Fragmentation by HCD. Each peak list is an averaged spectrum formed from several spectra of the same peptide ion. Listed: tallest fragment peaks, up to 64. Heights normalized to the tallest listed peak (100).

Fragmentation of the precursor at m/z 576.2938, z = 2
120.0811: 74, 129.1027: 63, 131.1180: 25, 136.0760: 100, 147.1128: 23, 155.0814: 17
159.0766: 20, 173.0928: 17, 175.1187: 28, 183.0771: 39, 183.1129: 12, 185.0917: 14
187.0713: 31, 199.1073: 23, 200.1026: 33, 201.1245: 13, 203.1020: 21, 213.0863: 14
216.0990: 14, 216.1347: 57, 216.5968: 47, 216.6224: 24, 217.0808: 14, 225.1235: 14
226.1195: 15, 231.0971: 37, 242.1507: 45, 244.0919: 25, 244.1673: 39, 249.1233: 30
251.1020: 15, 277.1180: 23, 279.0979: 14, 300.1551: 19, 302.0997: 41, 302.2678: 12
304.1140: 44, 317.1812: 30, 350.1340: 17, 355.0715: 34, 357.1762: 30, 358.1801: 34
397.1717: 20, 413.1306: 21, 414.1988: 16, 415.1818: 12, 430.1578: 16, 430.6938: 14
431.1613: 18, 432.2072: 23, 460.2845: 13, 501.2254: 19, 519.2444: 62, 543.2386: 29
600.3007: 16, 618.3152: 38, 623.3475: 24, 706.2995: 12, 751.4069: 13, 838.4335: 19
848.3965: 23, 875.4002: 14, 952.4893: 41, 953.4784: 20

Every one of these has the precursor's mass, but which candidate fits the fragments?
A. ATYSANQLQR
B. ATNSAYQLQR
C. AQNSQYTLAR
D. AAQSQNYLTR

(C)
Matched b and y ions stand at 2 for A, 2 for B, 7 for C and 2 for D.

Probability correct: 0.99
Explained peaks: y1+ +R (175.1187), y4+ +TLA (460.2845), y5+ +Y (623.3475), y6+ +Q (751.4069), y7+ +S (838.4335), y8+ +N (952.4893), b2+ +AQ (200.1026), b2-NH3+ (183.0771), Imm-Y (136.0760), y8+ 13C (953.4784)